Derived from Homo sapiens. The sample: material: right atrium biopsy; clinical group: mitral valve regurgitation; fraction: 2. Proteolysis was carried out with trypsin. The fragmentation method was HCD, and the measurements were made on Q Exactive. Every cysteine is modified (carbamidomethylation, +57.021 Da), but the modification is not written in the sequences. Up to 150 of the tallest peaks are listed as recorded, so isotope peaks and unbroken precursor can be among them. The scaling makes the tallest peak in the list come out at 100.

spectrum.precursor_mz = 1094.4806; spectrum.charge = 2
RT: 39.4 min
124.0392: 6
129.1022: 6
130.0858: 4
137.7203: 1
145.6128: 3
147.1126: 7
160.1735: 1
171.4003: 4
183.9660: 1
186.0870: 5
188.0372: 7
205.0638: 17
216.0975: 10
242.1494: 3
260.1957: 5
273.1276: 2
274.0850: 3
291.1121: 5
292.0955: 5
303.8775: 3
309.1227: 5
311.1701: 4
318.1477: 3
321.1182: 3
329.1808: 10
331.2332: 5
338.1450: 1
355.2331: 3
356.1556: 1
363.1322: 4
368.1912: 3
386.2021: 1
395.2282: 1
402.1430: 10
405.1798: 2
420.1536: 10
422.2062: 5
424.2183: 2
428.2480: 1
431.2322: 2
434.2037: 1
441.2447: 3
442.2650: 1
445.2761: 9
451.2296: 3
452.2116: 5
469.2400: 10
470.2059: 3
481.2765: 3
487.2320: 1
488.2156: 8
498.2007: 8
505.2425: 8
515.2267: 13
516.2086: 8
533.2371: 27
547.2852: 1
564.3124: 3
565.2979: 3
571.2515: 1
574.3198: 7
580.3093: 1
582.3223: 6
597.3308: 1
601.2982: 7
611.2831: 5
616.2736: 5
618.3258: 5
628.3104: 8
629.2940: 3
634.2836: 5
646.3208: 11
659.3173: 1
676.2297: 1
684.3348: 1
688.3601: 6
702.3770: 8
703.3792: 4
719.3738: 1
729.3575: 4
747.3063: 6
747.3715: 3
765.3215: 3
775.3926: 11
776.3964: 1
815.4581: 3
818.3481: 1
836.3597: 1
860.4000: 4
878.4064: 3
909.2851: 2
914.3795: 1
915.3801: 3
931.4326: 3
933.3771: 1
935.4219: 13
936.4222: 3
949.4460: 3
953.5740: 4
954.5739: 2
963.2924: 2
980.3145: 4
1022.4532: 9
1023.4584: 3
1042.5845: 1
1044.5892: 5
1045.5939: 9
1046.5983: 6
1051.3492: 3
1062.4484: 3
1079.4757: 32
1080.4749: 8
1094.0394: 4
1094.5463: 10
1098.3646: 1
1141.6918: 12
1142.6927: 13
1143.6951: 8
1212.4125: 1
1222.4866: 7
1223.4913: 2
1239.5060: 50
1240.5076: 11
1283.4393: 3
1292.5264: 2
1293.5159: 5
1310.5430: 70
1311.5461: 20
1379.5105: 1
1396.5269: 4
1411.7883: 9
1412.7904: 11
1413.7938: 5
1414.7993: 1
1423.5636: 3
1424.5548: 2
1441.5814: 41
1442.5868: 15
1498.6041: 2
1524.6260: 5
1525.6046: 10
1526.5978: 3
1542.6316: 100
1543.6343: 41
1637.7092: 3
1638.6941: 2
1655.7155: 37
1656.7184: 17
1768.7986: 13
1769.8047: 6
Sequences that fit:
#1 GM(+15.99)SQLITMACGSCSNENALK | 99%
Formula: C85H146N26O33S4
Matched intensity: 74%
Backbone bonds with an ion: 18 of 19
Taxon: Homo sapiens
Precursor neutral mass: 2186.947 Da
Residues whose order the peaks leave open: G1-M2
Fragment ions: 147.11 = y1; 260.20 = y2; 331.23 = y3; 445.28 = y4; 574.32 = y5; 688.36 = y6; 775.39 = y7; 935.42 = y8; 1022.45 = y9; 1079.48 = y10; 1239.51 = y11; 1310.54 = y12; 1441.58 = y13; 1542.63 = y14; 1655.72 = y15; 1768.80 = y16; 205.06 = b2; 292.10 = b3; 420.15 = b4; 533.24 = b5; 646.32 = b6; 747.37 = b7; 878.41 = b8; 949.45 = b9; 129.10 = y1-H2O; 130.09 = y1-NH3; 428.25 = y4-NH3; 1062.45 = y10-NH3; 1222.49 = y11-NH3; 1292.53 = y12-H2O; 1293.52 = y12-NH3; 1423.56 = y13-H2O; 1524.63 = y14-H2O; 1525.60 = y14-NH3; 1637.71 = y15-H2O; 274.09 = b3-H2O; 356.16 = b4-CH4SO; 402.14 = b4-H2O; 469.24 = b5-CH4SO; 515.23 = b5-H2O; 516.21 = b5-NH3; 582.32 = b6-CH4SO; 628.31 = b6-H2O; 629.29 = b6-NH3; 729.36 = b7-H2O; 860.40 = b8-H2O; 931.43 = b9-H2O; 1396.53 = b13-NH3; 505.24 = a5; 618.33 = a6; 719.37 = a7; 186.09 = int. NA; 216.10 = int. SQ; 242.15 = int. QL; 311.17 = int. SQL-H2O; 329.18 = int. SQL; 355.23 = int. QLI; 363.13 = int. M(+15.99)SQ; 442.27 = int. SQLI; 776.40 = y7 isotope; 936.42 = y8 isotope; 1023.46 = y9 isotope; 1080.47 = y10 isotope; 1223.49 = y11-NH3 isotope; 1240.51 = y11 isotope; 1311.55 = y12 isotope; 1424.55 = y13-H2O isotope; 1442.59 = y13 isotope; 1526.60 = y14-NH3 isotope; 1543.63 = y14 isotope; 1656.72 = y15 isotope; 1769.80 = y16 isotope